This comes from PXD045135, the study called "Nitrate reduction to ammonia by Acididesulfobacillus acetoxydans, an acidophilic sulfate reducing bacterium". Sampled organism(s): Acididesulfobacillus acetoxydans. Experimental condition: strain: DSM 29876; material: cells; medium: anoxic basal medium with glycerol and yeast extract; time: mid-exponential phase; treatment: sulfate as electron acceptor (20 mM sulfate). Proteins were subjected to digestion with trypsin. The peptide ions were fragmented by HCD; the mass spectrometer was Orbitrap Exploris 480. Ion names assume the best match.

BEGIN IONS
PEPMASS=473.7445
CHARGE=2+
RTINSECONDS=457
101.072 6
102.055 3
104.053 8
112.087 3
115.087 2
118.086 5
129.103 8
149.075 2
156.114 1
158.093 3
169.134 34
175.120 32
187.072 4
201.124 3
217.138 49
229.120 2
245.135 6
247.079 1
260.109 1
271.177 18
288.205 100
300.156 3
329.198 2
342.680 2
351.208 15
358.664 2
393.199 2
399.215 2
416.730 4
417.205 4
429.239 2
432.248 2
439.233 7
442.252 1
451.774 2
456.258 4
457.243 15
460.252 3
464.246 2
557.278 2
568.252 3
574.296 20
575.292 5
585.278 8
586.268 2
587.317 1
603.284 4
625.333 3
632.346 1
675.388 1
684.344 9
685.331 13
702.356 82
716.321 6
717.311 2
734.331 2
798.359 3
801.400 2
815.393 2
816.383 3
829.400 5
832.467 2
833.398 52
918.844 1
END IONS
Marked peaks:
118.086	y1
460.252	y4
574.296	y5
702.356	y6
833.398	y7
417.205	y7^2
245.135	b2
829.400	b7
229.120	y2-H2O
557.278	y5-NH3
684.344	y6-H2O
685.331	y6-NH3
342.680	y6-H2O^2
815.393	y7-H2O
625.333	b5-H2O
217.138	a2
187.072	internal-GE
260.109	internal-MQ
101.072	Imm-Q
102.055	Imm-E
104.053	Imm-M
112.087	Imm-R-NH3
Putative peptide: IMQNRGEV
Posterior probability: 0.99
Chemical formula: C38H67N13O13S
Theoretical neutral mass: 945.4702 Da
Precursor error: +4.5 ppm
Intensity explained: 47%
Bond coverage: 5 of 7
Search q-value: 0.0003
Source protein: 4Fe-4S ferredoxin-type, iron-sulphur binding domain protein (DEACI_0470, A0A8S0WVT0)
Order taken from the database: R5-E7